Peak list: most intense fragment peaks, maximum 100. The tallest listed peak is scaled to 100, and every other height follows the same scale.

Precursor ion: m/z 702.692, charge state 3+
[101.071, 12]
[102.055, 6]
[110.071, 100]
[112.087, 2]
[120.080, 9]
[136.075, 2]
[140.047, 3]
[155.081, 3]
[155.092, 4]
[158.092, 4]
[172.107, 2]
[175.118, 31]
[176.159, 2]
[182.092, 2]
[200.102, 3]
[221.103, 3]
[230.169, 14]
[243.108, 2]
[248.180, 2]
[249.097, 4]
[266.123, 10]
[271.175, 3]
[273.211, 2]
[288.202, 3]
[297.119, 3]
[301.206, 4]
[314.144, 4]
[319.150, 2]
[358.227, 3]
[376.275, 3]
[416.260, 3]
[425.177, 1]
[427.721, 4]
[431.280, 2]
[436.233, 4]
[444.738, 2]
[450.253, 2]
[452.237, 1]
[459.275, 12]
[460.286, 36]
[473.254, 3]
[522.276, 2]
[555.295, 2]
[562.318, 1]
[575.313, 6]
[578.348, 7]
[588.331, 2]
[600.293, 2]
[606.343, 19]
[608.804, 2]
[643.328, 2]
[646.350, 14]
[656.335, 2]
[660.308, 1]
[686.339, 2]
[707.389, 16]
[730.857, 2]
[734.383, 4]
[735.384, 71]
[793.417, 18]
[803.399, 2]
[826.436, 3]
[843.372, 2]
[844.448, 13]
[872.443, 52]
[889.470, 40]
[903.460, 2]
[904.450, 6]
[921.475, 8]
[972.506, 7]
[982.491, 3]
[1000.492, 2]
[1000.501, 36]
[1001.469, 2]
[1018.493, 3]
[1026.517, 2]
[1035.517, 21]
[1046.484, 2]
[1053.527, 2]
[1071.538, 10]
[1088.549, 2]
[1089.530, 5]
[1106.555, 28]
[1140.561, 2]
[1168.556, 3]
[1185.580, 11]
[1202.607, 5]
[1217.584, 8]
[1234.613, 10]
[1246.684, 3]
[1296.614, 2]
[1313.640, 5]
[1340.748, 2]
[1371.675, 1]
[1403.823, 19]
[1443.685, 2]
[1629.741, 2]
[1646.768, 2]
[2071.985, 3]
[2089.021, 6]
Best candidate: [TMT6plex]-AGTFEHQANQFADTAIR [99%]
Formula: C89[13C]4H141N26[15N]O29; Bond coverage: 15 of 16; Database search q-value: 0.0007
Marked peaks:
immonium H: 110.07
b5: 735.38
b6: 872.44
b7: 1000.50
y4: 460.29
y1: 175.12
y10: 1106.56
y9: 1035.52
b4: 606.34
y7: 793.42
a5: 707.39
y6: 646.35
whole tag: 230.17
a6: 844.45
immonium Q: 101.07
b3: 459.28
b9: 1185.58
b8: 1071.54
y11: 1234.61
int HQ: 266.12
immonium F: 120.08
y11-NH3: 1217.58
y8: 921.48
a7: 972.51
a4: 578.35
y5: 575.31
y8-NH3: 904.45
immonium E: 102.06
y10-NH3: 1089.53
b10: 1313.64
b1: 301.21
int QAN: 314.14
b6-H2O 2+: 427.72
y1-NH3: 158.09
y9-NH3: 1018.49
y2-NH3: 271.18
int QA: 200.10
y2: 288.20
b7-H2O: 982.49
b9-NH3: 1168.56
b2: 358.23
y12 2+: 686.34
int NQ: 243.11
b4-H2O: 588.33
b10-NH3: 1296.61
b11 2+: 730.86
a1: 273.21
b11-NH3: 1443.69
immonium R-NH3: 112.09
a3: 431.28
y10-H2O: 1088.55
int QA-CO: 172.11
y11-H2O 2+: 608.80
b13: 1646.77
b8-H2O: 1053.53
y8-H2O: 903.46
b13-NH3: 1629.74
y12: 1371.68
y8-H2O 2+: 452.24

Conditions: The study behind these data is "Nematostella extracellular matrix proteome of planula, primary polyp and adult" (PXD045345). Biological source: Nematostella vectensis. Recorded for this sample: material: decellularized mesoglea (extracellular matrix). Proteolysis: trypsin. Note that the instrument was Q Exactive.